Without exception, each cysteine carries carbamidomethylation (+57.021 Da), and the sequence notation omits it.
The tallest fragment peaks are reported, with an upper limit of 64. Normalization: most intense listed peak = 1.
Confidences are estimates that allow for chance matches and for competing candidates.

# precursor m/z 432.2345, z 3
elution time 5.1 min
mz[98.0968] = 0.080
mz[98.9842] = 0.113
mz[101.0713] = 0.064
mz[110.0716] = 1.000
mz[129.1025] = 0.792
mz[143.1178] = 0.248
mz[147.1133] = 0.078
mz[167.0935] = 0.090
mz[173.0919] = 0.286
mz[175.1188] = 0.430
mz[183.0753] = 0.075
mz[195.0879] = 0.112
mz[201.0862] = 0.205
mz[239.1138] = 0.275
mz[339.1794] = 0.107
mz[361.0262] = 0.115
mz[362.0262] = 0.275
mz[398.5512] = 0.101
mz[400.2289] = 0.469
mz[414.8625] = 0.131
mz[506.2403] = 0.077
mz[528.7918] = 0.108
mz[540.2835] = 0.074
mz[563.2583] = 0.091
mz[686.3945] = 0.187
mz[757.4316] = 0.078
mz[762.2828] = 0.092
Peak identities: 175.1188 -> y1; 400.2289 -> y3; 686.3945 -> y6; 757.4316 -> y7; 528.7918 -> y10^2; 398.5512 -> y11^3; 239.1138 -> b2; 173.0919 -> AE-CO internal; 183.0753 -> AE-H2O internal; 201.0862 -> AE internal; 101.0713 -> Q immonium; 110.0716 -> H immonium
Shortlist:
1) THAEVASAKPQR, probability 90%
Elemental formula: C54H91N19O18 | Bonds covered: 6 of 11 | Protein match: Phosphoenolpyruvate carboxylase (ppc, Q1D3N4) | Precursor neutral mass: 1293.682 Da | Order not fixed by the main ion series: A3-V5, S7-K9, P10-Q11

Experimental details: Biological source: Myxococcus xanthus DK 1622. Experimental condition: strain: DK1622 derivative. The sample was digested using trypsin. The data come from Q Exactive.